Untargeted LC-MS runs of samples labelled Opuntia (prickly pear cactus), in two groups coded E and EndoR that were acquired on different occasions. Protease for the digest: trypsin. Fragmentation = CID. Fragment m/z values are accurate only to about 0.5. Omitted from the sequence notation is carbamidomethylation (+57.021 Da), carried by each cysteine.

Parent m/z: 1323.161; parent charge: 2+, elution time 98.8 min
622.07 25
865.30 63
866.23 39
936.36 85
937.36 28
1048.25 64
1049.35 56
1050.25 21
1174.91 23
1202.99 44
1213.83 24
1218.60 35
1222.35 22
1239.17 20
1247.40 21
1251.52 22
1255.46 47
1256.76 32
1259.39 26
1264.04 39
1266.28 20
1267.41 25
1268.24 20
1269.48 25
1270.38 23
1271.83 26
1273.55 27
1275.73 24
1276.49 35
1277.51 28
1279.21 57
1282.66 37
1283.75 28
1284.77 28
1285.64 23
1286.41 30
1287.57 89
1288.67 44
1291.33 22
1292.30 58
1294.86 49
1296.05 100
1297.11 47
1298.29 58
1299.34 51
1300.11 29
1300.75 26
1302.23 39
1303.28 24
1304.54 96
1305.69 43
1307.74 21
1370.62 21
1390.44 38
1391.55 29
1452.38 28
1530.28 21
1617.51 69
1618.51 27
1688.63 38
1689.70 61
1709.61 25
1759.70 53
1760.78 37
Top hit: NSGMADGGPVAANINNLLAGWTQVFK (probable)
Formula: C116H181N33O36S; Theoretical neutral mass: 2644.3068 Da; Bonds covered: 10 of 25; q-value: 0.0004; Residues the ladder does not order: G3-V10, N13-I14, N16-L18, G20-W21, T22-K26
Explained peaks: 622.07 y(5), 865.30 y(7), 866.23 y(7) iso1, 936.36 y(8), 937.36 y(8) iso1, 1222.35 y(24)^2, 1255.46 b(14), 1259.39 y(11)-NH3, 1266.28 y(25)^2, 1276.49 y(11), 1277.51 y(11) iso1, 1390.44 y(12), 1391.55 y(12) iso1, 1617.51 y(14), 1618.51 y(14) iso1, 1688.63 y(15), 1709.61 b(18), 1759.70 y(16), 1760.78 y(16) iso1